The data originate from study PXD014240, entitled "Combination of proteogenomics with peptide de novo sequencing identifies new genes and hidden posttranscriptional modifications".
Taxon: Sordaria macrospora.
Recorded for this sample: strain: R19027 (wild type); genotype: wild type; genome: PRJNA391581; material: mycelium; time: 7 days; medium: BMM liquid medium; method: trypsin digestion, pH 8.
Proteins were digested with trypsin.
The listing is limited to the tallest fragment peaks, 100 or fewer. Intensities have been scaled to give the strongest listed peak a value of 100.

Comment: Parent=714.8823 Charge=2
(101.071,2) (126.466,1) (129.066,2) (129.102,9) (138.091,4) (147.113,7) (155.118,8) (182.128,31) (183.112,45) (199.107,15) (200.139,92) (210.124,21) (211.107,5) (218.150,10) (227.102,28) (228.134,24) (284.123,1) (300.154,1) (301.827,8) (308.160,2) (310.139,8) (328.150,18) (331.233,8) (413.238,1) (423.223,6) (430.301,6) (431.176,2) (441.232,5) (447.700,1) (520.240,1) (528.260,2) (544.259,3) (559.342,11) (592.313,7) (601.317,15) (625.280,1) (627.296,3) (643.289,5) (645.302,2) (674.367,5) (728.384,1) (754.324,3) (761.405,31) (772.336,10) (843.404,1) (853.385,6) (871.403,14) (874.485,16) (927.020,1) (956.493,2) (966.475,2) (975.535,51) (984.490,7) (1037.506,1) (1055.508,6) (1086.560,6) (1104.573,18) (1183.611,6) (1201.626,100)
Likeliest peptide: QVPETLSDEVLAK
Posterior probability: 0.99
Runners-up: none
Mods: none | Chemical formula: C62H105N15O23 | Theoretical neutral mass: 1427.7508 Da | Precursor error: -0.5 ppm | Intensity explained: 76% | Bond coverage: 11 of 12 | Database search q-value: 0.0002 | Protein's organism: Sordaria macrospora | Neutral mass: 1427.750 Da | Cleavage: one end was not made by the enzyme
Explained peaks:
147.11: y(1)
218.15: y(2)
331.23: y(3)
430.30: y(4)
559.34: y(5)
674.37: y(6)
761.41: y(7)
874.49: y(8)
975.54: y(9)
1104.57: y(10)
1201.63: y(11)
601.32: y(11)^2
228.13: b(2)
129.10: y(1)-18
1086.56: y(10)-18
1183.61: y(11)-18
592.31: y(11)-18^2
210.12: b(2)-18
211.11: b(2)-17
308.16: b(3)-17
853.39: b(8)-17
101.07: a(1)
200.14: a(2)
199.11: int PE-28
227.10: int PE
310.14: int PET-18
328.15: int PET
413.24: int EVLA
431.18: int SDEV
441.23: int PETL
643.29: int PETLSD